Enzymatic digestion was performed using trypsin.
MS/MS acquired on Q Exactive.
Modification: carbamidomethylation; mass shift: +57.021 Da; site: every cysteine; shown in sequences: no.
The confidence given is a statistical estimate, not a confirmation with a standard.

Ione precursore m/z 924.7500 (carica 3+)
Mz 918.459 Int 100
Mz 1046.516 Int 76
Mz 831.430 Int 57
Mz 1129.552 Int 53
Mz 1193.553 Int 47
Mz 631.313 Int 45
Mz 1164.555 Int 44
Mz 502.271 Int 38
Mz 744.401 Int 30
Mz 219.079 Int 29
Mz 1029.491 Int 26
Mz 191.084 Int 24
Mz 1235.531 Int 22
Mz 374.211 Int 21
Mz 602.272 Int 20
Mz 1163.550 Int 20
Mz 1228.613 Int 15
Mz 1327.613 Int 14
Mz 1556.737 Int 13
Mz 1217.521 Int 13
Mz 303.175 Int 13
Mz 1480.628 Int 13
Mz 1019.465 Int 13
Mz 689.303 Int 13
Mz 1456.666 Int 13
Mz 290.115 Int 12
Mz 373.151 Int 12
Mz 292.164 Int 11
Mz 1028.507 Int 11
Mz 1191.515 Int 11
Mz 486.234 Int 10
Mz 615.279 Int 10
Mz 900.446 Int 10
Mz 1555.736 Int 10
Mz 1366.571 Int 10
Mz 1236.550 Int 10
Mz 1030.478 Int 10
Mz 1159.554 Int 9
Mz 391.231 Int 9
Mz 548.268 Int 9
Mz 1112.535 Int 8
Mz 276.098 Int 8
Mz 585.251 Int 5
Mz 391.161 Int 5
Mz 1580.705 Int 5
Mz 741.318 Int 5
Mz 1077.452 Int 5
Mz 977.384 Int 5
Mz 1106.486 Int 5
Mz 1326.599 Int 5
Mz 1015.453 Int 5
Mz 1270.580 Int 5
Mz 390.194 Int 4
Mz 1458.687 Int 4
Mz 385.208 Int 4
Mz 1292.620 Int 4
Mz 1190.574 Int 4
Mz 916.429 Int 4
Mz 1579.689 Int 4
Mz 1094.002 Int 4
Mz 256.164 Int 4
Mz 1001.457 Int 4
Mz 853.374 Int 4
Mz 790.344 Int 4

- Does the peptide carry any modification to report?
  Yep: oxidation on M15.

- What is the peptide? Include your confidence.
  SMATLEEKESEMNVM[Oxidation]QSSLEQAQR
Match confidence: 99%

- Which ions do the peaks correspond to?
  - 191.084: a2+
- 219.079: b2+
- 276.098: internal M[Oxidation]Q
- 290.115: b3+
- 303.175: y2+
- 373.151: b4-H2O+
- 374.211: y3+
- 391.161: b4+
- 486.234: b5-H2O+
- 502.271: y4+
- 615.279: b6-H2O+
- 631.313: y5+
- 744.401: y6+
- 790.344: b14++
- 831.430: y7+
- 900.446: y8-H2O+
- 918.459: y8+
- 1001.457: b9-H2O+
- 1019.465: b9+
- 1028.507: y9-H2O+
- 1029.491: y9-NH3+
- 1046.516: y9+
- 1106.486: b10+
- 1129.552: y10-CH4SO+
- 1191.515: b21-NH3++
- 1193.553: y10+
- 1217.521: b11-H2O+
- 1228.613: y11-CH4SO+
- 1235.531: b11+
- 1292.620: y11+
- 1366.571: b12+
- 1480.628: b13+
- 1579.689: b14+
- 1580.705: b14+ isotope

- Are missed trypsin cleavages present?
  1 left uncut: after K8.

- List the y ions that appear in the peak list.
  y2, y3, y4, y5, y6, y7, y8, y9, y10 and y11.